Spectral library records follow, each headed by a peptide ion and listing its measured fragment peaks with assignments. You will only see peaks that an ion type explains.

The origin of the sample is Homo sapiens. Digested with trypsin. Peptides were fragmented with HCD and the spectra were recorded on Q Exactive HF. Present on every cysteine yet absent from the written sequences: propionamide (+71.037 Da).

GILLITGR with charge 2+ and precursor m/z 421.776
74.060 3 immonium T
86.097 100 immonium L/I
143.118 41 a2
171.112 20 b2
175.119 5 y1
199.180 12 int IL-CO
215.114 2 y2-NH3
227.175 6 int IL
232.140 3 y2
284.196 14 b3
316.162 3 y3-NH3
333.188 11 y3
412.771 2 prec-H2O²⁺
428.261 1 y4-H2O
446.271 34 y4
559.355 22 y5
672.440 10 y6
Confidence in the match: high, 99%

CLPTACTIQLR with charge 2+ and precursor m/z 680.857
101.071 6 immonium Q
147.058 19 a1
171.112 13 int PT-CO
175.118 13 y1
181.096 7 int PT-H2O
183.148 18 int LP-CO
187.143 17 int TI-CO
199.107 11 int PT
211.143 8 int LP
215.137 8 int TI
252.132 5 int PTA-H2O
260.141 100 a2
270.143 5 int PTA
288.136 16 b2
416.258 4 y3
529.344 5 y4
537.289 48 y9²⁺
630.391 9 y5
804.436 20 y6
875.470 26 y7
976.518 17 y8
1073.570 87 y9
Confidence in the match: high, 99%

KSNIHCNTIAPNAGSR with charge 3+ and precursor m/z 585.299
175.119 6 y1
301.156 29 y6²⁺
319.170 5 y3
434.708 7 b7²⁺
476.225 23 b8-H2O²⁺
485.231 22 b8²⁺
504.253 17 y5
533.255 13 b9-NH3²⁺
577.298 5 b10²⁺
580.323 6 b5
601.305 100 y6
672.343 74 y7
785.425 27 y8
1153.587 6 b10
Confidence in the match: high, 99%

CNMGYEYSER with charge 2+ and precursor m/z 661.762
102.055 10 immonium E
104.053 10 immonium M
112.087 32 immonium R-NH3
136.075 41 immonium Y
147.058 58 a1
175.118 96 y1
272.069 22 b2-NH3
289.096 58 b2
391.191 13 y3
420.135 11 b3
554.254 11 y4
652.757 12 prec-H2O²⁺
683.295 42 y5
846.350 36 y6
903.383 100 y7
1034.424 63 y8
Confidence in the match: high, 99%

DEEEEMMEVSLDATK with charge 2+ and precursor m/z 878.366
129.102 26 y1-H2O
130.086 8 y1-NH3
147.112 27 y1
201.122 7 int SL
217.080 55 a2
241.081 40 int EE-H2O
245.076 100 b2
248.159 31 y2
259.091 50 int EE
261.089 7 int EM
319.197 15 y3
356.109 10 b3-H2O
370.122 26 int EEE-H2O
374.118 69 b3
388.132 27 int EEE
434.221 30 y4
475.168 8 a4
485.143 7 b4-H2O
488.248 7 y9-H2O²⁺
503.158 33 b4
547.306 11 y5
614.196 8 b5-H2O
632.206 27 b5
634.335 91 y6
733.405 53 y7
862.449 71 y8
993.488 89 y9
1124.538 76 y10
1253.571 42 y11
1382.627 13 y12
Confidence in the match: high, 99%